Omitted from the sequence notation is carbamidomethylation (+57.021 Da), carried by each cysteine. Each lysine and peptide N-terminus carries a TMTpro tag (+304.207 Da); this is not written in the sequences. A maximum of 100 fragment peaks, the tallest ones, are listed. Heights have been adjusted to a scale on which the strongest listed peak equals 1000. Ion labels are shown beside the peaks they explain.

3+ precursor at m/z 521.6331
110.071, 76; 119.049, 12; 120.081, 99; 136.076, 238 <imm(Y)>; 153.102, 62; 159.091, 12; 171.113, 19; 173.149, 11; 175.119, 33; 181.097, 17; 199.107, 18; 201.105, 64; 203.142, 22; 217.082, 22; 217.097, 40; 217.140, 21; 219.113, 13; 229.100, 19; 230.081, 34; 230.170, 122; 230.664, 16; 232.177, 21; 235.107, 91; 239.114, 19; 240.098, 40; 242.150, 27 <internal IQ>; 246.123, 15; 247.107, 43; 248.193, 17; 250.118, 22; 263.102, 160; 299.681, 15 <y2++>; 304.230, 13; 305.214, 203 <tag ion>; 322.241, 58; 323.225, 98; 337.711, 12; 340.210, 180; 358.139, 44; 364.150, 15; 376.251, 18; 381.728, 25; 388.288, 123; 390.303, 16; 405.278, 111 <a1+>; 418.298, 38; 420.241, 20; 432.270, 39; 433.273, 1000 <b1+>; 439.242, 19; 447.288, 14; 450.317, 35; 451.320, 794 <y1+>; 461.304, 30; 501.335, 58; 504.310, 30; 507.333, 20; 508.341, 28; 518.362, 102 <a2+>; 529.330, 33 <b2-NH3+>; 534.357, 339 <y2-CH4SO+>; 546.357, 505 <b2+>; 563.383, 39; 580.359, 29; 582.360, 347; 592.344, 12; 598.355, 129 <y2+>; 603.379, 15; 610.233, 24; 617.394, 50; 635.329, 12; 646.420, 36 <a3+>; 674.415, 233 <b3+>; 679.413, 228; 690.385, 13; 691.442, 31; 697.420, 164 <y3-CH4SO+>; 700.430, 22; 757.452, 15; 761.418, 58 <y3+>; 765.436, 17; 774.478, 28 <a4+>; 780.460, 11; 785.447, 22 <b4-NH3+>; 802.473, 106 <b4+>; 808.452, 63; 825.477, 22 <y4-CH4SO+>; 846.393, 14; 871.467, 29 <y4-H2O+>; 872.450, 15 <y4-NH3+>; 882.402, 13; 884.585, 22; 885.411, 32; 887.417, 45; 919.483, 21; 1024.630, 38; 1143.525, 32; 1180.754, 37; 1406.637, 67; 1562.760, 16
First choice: QIQQYM[Oxidation]K
How sure: very strong, 99%
PTMs: oxidation on M6
Molecular formula: C57[13C]14H117N13[15N]4O19S
Calculated monoisotopic mass: 1561.8783 Da
Precursor mass error: -0.6 ppm
Matched intensity: 56%
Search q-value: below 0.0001
Precursor neutral mass: 1561.877 Da
Residues whose order the peaks leave open: none

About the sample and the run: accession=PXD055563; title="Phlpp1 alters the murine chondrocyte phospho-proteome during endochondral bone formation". Organism of origin: Mus musculus. Conditions of this sample: material: chondrocytes; extract: total protein (unenriched); fraction: 09. The protease here was trypsin. Note that the instrument was Orbitrap Fusion Lumos.